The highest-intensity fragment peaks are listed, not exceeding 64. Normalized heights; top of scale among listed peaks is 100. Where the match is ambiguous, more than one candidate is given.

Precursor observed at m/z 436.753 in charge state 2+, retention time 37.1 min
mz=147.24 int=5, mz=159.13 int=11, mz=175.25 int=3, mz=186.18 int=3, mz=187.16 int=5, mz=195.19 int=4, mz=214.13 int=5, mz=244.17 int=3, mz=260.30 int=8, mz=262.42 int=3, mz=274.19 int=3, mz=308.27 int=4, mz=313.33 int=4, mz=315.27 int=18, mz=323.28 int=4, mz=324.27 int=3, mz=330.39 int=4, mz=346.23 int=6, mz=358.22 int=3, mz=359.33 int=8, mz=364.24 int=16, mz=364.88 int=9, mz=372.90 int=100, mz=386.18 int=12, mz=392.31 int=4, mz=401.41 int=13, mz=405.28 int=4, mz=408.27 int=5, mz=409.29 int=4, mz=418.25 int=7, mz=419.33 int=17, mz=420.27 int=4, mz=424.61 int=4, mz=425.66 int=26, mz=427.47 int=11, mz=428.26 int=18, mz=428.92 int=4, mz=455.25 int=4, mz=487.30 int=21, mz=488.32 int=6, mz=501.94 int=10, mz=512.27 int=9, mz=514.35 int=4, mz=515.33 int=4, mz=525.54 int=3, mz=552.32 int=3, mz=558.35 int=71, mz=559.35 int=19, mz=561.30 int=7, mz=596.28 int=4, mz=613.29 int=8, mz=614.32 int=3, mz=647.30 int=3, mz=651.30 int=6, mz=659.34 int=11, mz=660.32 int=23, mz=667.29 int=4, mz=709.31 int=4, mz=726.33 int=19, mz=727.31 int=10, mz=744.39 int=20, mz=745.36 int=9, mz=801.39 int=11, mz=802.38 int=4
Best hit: AGWAQVLK (0.99)
Molecular formula: C41H65N11O10 | Calculated mass: 871.4916 Da | Share of listed intensity explained: 59% | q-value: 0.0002 | Measured neutral mass: 871.491 Da | Order taken from the database: none
Peak labels: y1 (147.24), immonium W (159.13), y4(2+) (244.17), y2 (260.30), b3 (315.27), y3 (359.33), y6(2+) (372.90), b4 (386.18), y7(2+) (401.41), y4 (487.30), y4 iso1 (488.32), b5 (514.35), y5 (558.35), y5 iso1 (559.35), b6-NH3 (596.28), b6 (613.29), b6 iso1 (614.32), b7-NH3 (709.31), b7 (726.33), b7 iso1 (727.31), y6 (744.39), y6 iso1 (745.36), y7 (801.39), y7 iso1 (802.38)

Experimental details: Material from Chlamydomonas reinhardtii was analysed. Conditions of this sample: run type: fraction series; material: whole cells; fraction: 50. Cleaved with trypsin. Fragmentation was done with CID. Fragment m/z values are accurate only to about 0.5.